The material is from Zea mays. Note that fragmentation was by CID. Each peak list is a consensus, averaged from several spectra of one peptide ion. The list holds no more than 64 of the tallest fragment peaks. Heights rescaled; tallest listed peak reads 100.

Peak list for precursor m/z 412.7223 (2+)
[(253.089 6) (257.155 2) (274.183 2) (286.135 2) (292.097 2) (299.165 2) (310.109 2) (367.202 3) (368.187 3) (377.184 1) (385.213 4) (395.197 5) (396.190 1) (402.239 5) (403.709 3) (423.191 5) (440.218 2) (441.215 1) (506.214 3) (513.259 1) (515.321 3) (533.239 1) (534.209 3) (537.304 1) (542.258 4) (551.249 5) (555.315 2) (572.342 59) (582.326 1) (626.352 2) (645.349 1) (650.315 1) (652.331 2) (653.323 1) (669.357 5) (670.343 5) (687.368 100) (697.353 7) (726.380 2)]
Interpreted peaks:
274.183: y2
402.239: y3
515.321: y4
572.342: y5
687.368: y6
253.089: b2
310.109: b3
423.191: b4
551.249: b5
650.315: b6
257.155: y2-17
385.213: y3-17
555.315: y5-17
669.357: y6-18
670.343: y6-17
292.097: b3-18
533.239: b5-18
395.197: a4
403.709: prec-18^2
286.135: int. DGI
299.165: int. GIQ
Best match: HDGIQVR
ID confidence: 0.99
Also possible: nothing close
Modifications: none | Molecular formula: C34H57N13O11 | Matched intensity: 85% | Cleavages seen: 6 of 6 | Order not fixed by the main ion series: none